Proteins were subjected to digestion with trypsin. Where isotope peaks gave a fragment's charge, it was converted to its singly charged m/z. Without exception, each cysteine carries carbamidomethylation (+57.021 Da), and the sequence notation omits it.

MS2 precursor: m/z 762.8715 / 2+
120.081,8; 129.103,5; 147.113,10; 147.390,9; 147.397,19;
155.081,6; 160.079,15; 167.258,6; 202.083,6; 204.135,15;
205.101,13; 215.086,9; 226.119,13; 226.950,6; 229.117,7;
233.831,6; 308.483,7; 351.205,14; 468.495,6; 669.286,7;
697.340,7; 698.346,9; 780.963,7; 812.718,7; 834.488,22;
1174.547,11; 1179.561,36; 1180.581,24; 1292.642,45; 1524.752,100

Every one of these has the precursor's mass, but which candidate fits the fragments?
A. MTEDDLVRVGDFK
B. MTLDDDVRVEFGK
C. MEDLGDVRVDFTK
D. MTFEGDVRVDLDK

Choice B (MTLDDDVRVEFGK). The number of matched b and y ions is 3 for A, 8 for B, 2 for C and 3 for D.

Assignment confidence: very high, 99%
Fragment ions:
| m/z | ion |
|---|---|
| 1292.64 | y11 |
| 1179.56 | y10 |
| 834.49 | y7 |
| 204.14 | y2 |
| 351.21 | y3 |
| 205.10 | a2 |
| 1174.55 | b10 |
| 147.11 | y1 |
| 215.09 | b2-H2O |
| 120.08 | imm. F |
| 697.34 | y12²⁺ |
| 229.12 | int LD |
| 129.10 | y1-H2O |